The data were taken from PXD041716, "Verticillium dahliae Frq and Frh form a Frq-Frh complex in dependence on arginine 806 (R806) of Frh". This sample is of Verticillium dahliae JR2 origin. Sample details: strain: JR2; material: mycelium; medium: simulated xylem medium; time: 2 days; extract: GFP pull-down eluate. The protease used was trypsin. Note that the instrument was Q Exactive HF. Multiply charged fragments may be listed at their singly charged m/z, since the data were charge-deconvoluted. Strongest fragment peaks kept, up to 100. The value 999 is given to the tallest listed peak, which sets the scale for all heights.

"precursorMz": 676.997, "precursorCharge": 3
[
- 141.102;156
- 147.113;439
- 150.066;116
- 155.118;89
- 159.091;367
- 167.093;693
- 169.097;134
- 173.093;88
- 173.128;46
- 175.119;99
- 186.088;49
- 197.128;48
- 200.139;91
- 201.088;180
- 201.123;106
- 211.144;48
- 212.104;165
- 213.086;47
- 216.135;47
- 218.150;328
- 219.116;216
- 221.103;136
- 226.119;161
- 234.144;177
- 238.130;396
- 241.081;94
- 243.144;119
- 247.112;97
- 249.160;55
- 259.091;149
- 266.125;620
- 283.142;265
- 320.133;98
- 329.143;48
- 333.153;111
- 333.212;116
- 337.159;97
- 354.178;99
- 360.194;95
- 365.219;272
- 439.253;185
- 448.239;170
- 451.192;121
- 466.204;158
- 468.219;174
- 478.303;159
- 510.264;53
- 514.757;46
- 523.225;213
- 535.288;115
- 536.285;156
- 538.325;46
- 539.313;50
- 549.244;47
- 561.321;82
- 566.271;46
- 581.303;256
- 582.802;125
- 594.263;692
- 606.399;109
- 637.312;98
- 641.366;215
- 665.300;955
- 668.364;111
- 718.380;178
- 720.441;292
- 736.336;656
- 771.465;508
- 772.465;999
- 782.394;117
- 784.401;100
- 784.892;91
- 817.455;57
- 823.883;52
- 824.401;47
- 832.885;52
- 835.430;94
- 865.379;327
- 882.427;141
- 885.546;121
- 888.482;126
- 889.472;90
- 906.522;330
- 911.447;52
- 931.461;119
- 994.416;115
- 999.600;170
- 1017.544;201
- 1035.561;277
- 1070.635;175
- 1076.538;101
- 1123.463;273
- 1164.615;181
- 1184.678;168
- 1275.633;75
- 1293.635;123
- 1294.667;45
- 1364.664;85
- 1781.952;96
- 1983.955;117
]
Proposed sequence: H(cam)AAEGAAAEEEWNKLFAK, probability 0.45 or (cam)-HAAEGAAAEEEWNKLFAK, probability 0.25 or something unlisted, probability 0.30
Localization is not certain.
Observed mass: 2027.969 Da
Peak assignments, assuming the first: 147.11 y1, 159.09 immonium W, 167.09 a1, 173.09 int(AE-CO), 200.14 y2-H2O, 201.09 int(AE), 201.12 y2-NH3, 218.15 y2, 238.13 a2, 241.08 int(EE-H2O), 243.14 int(NK), 259.09 int(EE), 266.13 b2, 329.14 int(AAEG), 333.15 b7²⁺, 337.16 b3, 365.22 y3, 466.20 b4, 478.30 y4, 523.23 b5, 566.27 a6, 582.80 y9²⁺, 594.26 b6, 606.40 y5, 665.30 b7, 720.44 y6, 736.34 b8, 782.39 y14²⁺, 823.88 b15-H2O²⁺, 832.89 b15²⁺, 865.38 b9, 882.43 y16²⁺, 906.52 y7, 994.42 b10, 1017.54 y8-H2O, 1035.56 y8, 1123.46 b11, 1164.62 y9, 1275.63 y10-H2O, 1293.64 y10